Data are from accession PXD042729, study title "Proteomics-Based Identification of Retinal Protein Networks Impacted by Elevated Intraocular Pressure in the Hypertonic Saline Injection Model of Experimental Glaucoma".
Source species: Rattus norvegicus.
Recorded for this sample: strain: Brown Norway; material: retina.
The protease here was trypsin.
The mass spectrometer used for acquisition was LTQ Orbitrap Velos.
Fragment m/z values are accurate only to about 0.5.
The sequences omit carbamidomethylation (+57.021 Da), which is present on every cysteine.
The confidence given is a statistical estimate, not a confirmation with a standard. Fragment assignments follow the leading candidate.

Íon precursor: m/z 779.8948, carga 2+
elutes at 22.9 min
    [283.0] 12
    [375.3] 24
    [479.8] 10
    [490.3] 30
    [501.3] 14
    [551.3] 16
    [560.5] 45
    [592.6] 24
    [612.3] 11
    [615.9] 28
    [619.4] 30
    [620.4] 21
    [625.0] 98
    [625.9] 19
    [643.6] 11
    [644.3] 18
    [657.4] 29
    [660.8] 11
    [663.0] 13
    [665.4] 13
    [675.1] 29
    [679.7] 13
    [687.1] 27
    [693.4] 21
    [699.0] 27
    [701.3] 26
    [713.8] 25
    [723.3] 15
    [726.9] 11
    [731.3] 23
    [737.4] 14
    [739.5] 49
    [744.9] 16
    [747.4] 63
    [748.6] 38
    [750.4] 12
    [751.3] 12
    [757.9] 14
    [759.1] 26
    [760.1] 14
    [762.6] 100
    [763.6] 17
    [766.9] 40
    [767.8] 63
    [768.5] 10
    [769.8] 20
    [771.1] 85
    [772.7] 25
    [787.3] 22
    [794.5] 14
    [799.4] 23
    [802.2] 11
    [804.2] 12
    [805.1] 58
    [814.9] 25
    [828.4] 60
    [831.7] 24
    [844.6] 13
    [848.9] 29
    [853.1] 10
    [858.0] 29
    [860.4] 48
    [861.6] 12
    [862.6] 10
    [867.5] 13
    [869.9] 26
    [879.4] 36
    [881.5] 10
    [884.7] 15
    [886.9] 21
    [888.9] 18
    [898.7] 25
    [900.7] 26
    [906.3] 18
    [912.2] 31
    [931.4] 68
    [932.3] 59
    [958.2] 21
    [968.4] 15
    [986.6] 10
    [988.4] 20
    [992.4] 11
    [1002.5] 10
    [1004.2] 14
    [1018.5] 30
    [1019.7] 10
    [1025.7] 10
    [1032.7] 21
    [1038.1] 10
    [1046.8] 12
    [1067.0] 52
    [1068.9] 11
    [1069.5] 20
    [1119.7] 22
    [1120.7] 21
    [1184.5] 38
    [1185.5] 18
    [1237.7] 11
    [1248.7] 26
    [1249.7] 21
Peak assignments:
ion	m/z
y3+	375.3
y4+	490.3
y5+	619.4
y6+	747.4
y7+	860.4
y8+	931.4
y9+	1018.5
y10+	1119.7
y10++	560.5
y11+	1248.7
y11++	625.0
b9+	1069.5
b10+	1184.5
prec-H2O++	771.1
y7+ isotope	861.6
y9+ isotope	1019.7
b10+ isotope	1185.5
y11+ isotope	1249.7
Best hit: YFETSALKEDVTR
P(correct): 99%
Modifications: none; Molecular formula: C69H107N17O24; Monoisotopic mass: 1557.7675 Da; Cleavages seen: 9 of 12; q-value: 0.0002; Protein: Microtubule-associated protein 2 (Map2, P15146); Species: Rattus norvegicus; Neutral mass: 1557.775 Da; Order not shown by the fragments: Y1-F2, V11-R13